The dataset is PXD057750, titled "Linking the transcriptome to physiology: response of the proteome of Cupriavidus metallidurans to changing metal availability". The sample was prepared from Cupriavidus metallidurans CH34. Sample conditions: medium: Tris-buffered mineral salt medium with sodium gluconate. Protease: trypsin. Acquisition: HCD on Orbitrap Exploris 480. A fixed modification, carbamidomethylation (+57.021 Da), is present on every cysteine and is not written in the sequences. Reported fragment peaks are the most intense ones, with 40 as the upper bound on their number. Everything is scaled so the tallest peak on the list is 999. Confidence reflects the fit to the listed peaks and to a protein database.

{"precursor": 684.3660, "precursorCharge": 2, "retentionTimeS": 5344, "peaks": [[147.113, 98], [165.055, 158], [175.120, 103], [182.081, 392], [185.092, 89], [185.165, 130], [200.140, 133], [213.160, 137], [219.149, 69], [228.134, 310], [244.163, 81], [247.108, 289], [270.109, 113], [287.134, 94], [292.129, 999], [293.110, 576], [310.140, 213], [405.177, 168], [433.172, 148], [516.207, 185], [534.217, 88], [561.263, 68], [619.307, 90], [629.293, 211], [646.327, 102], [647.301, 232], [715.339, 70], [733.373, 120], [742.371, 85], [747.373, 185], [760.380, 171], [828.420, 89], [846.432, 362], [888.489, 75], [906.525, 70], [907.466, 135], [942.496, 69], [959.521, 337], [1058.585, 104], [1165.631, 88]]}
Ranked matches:
1) AKPDGYTLLVQY (0.90)
Mods: none | Chemical formula: C64H98N14O19 | Mass error: +3.1 ppm | Share of listed intensity explained: 54% | Protein match: Extra-cytoplasmic Solute Receptor (bug, Q1LLH4) | Protein positions: 86-97 | Species: Cupriavidus metallidurans | Precursor neutral mass: 1366.717 Da | Order taken from the database: A1-K2, P3-L8
Peak labels: 292.129 = y2-H2O, 293.110 = y2-NH3, 182.081 = y1, 846.432 = b8, 959.521 = b9, 647.301 = int PDGYTL, 310.140 = y2, 433.172 = int PDGY, 200.140 = b2, 270.109 = int PDG, 1058.585 = b10, 828.420 = b8-H2O, 534.217 = int PDGYT, 715.339 = b7-H2O, 942.496 = b9-NH3